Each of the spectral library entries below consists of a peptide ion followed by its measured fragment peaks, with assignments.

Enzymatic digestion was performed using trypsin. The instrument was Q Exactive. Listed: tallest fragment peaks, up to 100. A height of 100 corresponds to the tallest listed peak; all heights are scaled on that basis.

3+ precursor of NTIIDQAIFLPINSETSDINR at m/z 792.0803
120.081 100 immonium F
143.082 9
171.076 10
175.119 18 y1
183.149 73 int LP-28
188.103 20 a2
198.087 20 b2-18
211.144 23 int LP
216.098 40 b2
228.134 6 int IN
233.164 10
244.092 16 int DQ
283.176 6
311.171 24 b3-18
315.130 22 int DQA
325.187 19 int PIN
329.182 19 b3
394.209 6
402.245 53 y3
428.215 18 int IDQA
443.270 8
604.304 14 y5
705.352 28 y6
739.368 14 b7-17
756.388 20 b7
834.391 10 y7
921.425 17 y8
1018.441 12 y9-17
1035.470 59 y9
1148.550 11 y10
1228.581 14 y11-17
1245.607 73 y11
Reliability: firm